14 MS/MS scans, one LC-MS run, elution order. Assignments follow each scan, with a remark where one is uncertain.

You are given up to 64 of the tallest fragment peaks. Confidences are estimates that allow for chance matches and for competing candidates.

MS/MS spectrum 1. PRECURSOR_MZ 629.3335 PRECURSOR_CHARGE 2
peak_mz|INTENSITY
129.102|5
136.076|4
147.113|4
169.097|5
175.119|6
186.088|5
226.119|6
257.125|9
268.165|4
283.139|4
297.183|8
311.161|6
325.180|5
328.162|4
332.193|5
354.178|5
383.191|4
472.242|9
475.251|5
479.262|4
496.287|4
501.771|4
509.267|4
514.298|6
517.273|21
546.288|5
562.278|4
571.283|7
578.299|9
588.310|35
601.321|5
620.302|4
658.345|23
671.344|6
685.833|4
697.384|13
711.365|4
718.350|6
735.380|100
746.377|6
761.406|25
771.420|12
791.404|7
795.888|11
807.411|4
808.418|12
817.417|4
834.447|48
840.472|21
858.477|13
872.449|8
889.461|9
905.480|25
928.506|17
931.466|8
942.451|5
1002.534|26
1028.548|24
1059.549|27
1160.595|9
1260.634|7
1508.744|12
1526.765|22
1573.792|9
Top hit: ANAAAAQLAAAEGK isolated at M+1 [85%]
Mods: none; Formula: C52H89N17O19; Intensity explained: 5%; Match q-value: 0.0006; From protein: Uncharacterized protein (CHLRE_06g255100v5, A0A2K3DMB8); Residues: 199-212
Fragment ions: y1-H2O 129.102 | y1 147.113 | b2 186.088 | b3 257.125 | b4 328.162 | y5 475.251 | y6 546.288

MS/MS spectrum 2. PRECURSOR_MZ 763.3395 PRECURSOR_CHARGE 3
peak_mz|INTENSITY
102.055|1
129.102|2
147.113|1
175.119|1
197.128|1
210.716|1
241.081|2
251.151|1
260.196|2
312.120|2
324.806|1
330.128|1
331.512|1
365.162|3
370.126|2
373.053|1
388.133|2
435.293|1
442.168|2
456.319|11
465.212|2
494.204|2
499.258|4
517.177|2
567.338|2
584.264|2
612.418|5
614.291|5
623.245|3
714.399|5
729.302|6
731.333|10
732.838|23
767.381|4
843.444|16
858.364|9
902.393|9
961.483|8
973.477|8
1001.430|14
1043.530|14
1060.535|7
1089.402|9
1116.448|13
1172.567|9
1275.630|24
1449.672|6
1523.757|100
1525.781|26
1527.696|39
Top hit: [Formyl]-RKADDDEEEEAEEEEPVIK [75%]
Fragment ions: imm E 102.055 | y1-H2O 129.102 | y1 147.113 | y2 260.196 | int EEA-H2O 312.120 | int EEA 330.128 | b6^2 365.162 | int EEE-H2O 370.126 | int EEE 388.133 | y4 456.319 | b8^2 494.204 | b4 499.258 | int EEEE 517.177 | b5 614.291 | b10^2 623.245 | y6 714.399 | b6 729.302 | y7 843.444 | b7 858.364 | y9 1043.530 | b9 1116.448 | y10 1172.567

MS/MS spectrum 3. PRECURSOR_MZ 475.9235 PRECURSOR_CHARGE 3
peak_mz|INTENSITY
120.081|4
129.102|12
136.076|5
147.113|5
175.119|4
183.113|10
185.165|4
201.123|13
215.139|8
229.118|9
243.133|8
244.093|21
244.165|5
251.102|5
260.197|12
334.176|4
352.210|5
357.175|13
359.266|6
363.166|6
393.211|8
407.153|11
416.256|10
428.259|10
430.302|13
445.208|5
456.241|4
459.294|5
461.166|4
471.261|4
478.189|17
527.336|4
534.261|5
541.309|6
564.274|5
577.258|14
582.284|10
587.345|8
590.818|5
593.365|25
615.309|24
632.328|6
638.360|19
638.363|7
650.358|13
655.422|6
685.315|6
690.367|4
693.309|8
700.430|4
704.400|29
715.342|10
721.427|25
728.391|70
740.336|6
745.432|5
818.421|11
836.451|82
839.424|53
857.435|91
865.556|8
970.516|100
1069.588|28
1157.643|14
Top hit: no peptide assigned

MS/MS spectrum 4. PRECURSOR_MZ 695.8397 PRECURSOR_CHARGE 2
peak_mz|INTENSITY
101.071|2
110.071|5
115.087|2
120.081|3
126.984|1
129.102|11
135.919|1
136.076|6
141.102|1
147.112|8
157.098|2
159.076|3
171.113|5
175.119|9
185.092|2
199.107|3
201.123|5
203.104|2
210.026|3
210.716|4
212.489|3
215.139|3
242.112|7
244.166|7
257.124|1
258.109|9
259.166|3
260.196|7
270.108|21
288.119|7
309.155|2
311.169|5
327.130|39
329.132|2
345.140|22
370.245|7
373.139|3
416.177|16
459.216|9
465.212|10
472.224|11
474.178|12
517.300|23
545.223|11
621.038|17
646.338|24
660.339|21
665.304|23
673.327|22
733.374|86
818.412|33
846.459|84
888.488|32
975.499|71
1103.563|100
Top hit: [Formyl]-SATGAELSEEQIK [90%]
Mods: formylation on the N-terminus; Formula: C57H95N15O25; Intensity explained: 67%
Fragment ions: imm Q 101.071 | y1-H2O 129.102 | y1 147.112 | a2 159.076 | int LS 201.123 | int EQ 258.109 | y2 260.196 | b3-H2O 270.108 | b3 288.119 | b4-H2O 327.130 | b4 345.140 | y3-H2O 370.245 | b5 416.177 | y4 517.300 | b6 545.223 | y5 646.338 | y6 733.374 | y7 846.459 | y8 975.499 | y10 1103.563

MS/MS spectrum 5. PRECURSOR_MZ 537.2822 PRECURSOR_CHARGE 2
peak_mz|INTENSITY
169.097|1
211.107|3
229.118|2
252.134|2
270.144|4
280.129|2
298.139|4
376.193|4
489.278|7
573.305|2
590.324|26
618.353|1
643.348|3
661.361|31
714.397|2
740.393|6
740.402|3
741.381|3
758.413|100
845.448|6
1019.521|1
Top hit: [Formyl]-LSSPATLNSR [90%]
Mods: formylation on the N-terminus; Formula: C44H76N14O17; Intensity explained: 94%; From protein: Trypsin (P00761); Residues: 98-107
Fragment ions: int PA 169.097 | b2-H2O 211.107 | b2 229.118 | int PAT-H2O 252.134 | int PAT 270.144 | b3-H2O 298.139 | y3 376.193 | y4 489.278 | y5 590.324 | y6-H2O 643.348 | y6 661.361 | y7-H2O 740.402 | y7-NH3 741.381 | y7 758.413 | y8 845.448

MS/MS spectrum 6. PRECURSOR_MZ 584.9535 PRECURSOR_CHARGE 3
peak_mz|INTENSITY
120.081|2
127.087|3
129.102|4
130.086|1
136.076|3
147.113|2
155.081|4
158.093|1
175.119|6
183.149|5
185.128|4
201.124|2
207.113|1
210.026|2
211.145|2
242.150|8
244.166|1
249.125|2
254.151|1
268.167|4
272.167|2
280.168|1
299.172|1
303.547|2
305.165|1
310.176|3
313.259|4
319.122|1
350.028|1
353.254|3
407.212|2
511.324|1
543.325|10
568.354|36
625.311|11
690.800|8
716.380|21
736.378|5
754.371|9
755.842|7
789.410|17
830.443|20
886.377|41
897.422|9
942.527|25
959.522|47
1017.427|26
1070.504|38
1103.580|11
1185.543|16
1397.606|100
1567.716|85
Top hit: ALGLPDDC[Carbamidomethyl]REYTSVR isolated at M+1 [99%]
Mods: carbamidomethylation on C8; Formula: C73H118N22O26S; Intensity explained: 48%; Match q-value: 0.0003; From protein: GTP cyclohydrolase II (CHLRE_09g393900v5, A0A2K3DDB1); Residues: 204-218
Fragment ions: imm Y 136.076 | y1-NH3 158.093 | y1 175.119 | int LP-CO 183.149 | b2 185.128 | int LP 211.145 | b3 242.150 | int GLP 268.167 | y11-NH3^2 690.800 | y6 754.371 | y12^2 755.842 | y8 1070.504 | y9 1185.543 | y11 1397.606 | y13 1567.716

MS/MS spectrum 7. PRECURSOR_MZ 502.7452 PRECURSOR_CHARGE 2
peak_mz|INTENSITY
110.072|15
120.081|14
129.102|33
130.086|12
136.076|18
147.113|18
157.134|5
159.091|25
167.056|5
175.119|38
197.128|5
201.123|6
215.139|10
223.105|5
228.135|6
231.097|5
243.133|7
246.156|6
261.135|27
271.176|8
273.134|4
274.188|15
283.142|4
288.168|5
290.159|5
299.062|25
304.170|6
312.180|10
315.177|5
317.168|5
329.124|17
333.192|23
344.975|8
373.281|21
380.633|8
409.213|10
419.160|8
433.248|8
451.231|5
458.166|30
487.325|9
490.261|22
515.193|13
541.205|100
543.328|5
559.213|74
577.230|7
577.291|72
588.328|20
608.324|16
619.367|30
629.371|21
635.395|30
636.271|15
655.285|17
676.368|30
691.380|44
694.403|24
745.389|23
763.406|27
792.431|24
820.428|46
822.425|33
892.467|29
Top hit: [Formyl]-YHETIWK [90%]
Mods: formylation on the N-terminus; Formula: C48H65N11O13; Intensity explained: 32%; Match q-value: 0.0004; From protein: Uncharacterized protein (CHLRE_17g721300v5, A8J6F2); Residues: 51-57
Fragment ions: imm H 110.072 | y1-H2O 129.102 | y1-NH3 130.086 | imm Y 136.076 | y1 147.113 | imm W 159.091 | b2 329.124 | y2 333.192 | b3 458.166 | b4-H2O 541.205 | b4 559.213 | y5 676.368

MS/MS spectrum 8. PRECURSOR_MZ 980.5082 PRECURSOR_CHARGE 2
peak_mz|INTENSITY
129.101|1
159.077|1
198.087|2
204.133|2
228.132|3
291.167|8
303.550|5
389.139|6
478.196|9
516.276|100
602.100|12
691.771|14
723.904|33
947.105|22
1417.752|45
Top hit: LNQGELSTELGSTIPQSGK isolated at M+1 [90%]
Mods: none; Formula: C82H139N23O32; Intensity explained: 60%; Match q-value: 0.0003; From protein: DNA-directed RNA polymerase subunit beta'' (rpoC2, Q7PCJ6); Residues: 2098-2116
Fragment ions: y1-H2O 129.101 | y2 204.133 | b2 228.132 | y3 291.167 | y5 516.276 | y14 1417.752

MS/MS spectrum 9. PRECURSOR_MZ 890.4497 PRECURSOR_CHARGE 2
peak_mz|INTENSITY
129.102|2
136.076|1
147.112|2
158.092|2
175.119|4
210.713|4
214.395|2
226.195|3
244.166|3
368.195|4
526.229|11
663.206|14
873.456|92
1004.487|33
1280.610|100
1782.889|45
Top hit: KEQIFEMPTGGAAIMR isolated at M+1 [90%]
Mods: none; Formula: C77H127N21O23S2; Intensity explained: 73%; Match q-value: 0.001; From protein: Photosystem I reaction center subunit II, chloroplastic (psaD, Q39615); Residues: 92-107
Fragment ions: y1-NH3 158.092 | y1 175.119 | b3-H2O 368.195 | y9 873.456 | y10 1004.487 | y12 1280.610

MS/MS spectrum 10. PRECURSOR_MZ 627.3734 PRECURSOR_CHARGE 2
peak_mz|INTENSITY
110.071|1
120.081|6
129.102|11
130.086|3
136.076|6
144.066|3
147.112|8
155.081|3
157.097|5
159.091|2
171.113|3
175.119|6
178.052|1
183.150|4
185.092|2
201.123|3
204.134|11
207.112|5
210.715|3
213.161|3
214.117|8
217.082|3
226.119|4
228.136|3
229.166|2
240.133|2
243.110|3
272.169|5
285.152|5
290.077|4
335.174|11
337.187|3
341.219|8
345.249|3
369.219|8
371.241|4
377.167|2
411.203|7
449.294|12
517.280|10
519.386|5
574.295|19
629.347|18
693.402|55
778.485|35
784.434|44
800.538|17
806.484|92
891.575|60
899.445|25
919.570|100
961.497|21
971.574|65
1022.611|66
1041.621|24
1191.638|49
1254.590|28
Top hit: [Formyl]-ALRPGAVILMGK [55%]
Fragment ions: y1-H2O 129.102 | y1-NH3 130.086 | y1 147.112 | y2 204.134 | int PGA 226.119 | int GAV 228.136 | y3 335.174 | int GAVI 341.219 | b7 693.402 | b8 806.484 | a9 891.575 | b9 919.570 | y10 1041.621

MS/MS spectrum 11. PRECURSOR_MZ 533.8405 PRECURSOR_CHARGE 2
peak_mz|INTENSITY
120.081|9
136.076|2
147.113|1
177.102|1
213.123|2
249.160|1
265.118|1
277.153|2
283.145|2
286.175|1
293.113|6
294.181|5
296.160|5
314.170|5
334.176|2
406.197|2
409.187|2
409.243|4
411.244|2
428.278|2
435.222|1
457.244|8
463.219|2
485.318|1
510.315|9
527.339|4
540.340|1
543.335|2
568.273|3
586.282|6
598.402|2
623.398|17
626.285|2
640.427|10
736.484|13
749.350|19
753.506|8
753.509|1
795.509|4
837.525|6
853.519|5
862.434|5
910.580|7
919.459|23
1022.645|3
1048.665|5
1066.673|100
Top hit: [Formyl]-LATLLVRPR [90%]
Mods: formylation on the N-terminus; Formula: C48H87N15O12; Intensity explained: 57%; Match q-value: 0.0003; From protein: Malate synthase (MS1, Q6X898); Residues: 161-169
Fragment ions: b2 213.123 | a3 286.175 | b3-H2O 296.160 | b3 314.170 | b4-H2O 409.243 | y3-NH3 411.244 | y3 428.278 | y4-NH3 510.315 | y4 527.339 | b5 540.340 | y5-NH3 623.398 | y5 640.427 | y6-NH3 736.484 | y6 753.509 | b7 795.509 | y7-NH3 837.525 | p 1066.673

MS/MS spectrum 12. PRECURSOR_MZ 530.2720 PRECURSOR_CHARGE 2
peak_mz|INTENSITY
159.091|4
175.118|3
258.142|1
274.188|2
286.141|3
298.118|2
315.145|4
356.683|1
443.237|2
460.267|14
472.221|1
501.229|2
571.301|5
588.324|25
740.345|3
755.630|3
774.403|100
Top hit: [Formyl]-SAVWQWVR [85%]
Mods: formylation on the N-terminus; Formula: C50H70N14O12; Intensity explained: 93%; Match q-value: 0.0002; From protein: Malate synthase (MS1, Q6X898); Residues: 462-469
Fragment ions: imm W 159.091 | y1 175.118 | a3 258.142 | y2 274.188 | b3 286.141 | int WQ 315.145 | y3-NH3 443.237 | y3 460.267 | b4 472.221 | y4-NH3 571.301 | y4 588.324 | y5 774.403

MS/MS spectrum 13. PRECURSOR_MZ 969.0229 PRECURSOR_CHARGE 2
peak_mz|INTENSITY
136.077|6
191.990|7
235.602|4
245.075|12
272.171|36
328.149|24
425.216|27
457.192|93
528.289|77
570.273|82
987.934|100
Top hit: [Formyl]-ALDELVITGVPTTAPFHK [40%]
Fragment ions: int DE 245.075 | b3 328.149 | b4 457.192 | y4 528.289 | b5 570.273

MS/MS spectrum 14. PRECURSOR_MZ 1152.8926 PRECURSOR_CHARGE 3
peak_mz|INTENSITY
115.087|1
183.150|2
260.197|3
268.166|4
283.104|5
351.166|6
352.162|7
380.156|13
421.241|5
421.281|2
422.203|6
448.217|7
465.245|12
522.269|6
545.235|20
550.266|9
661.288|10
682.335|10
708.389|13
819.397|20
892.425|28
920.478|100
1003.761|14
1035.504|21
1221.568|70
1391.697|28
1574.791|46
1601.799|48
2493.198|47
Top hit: AN[Ammonia-loss]GGPLGEGLDPLHPGGAFDPLGLADDPDTFAELK [35%]
Fragment ions: y2 260.197 | int GPL 268.166 | b4 283.104 | a5 352.162 | b5 380.156 | a7 522.269 | int PGGAFD 545.235 | b7 550.266 | b8-H2O 661.288 | y6 708.389 | y8 920.478 | y9 1035.504 | y11 1221.568 | y15 1601.799 | y24 2493.198

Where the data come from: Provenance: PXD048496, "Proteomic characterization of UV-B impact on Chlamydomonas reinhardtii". The sample derives from Chlamydomonas reinhardtii. The sample: material: cells, membrane-enriched pellet; treatment: UV-B; time: 16 h; medium: High Salt Medium. Cleaved with trypsin. Acquisition instrument: Q Exactive HF.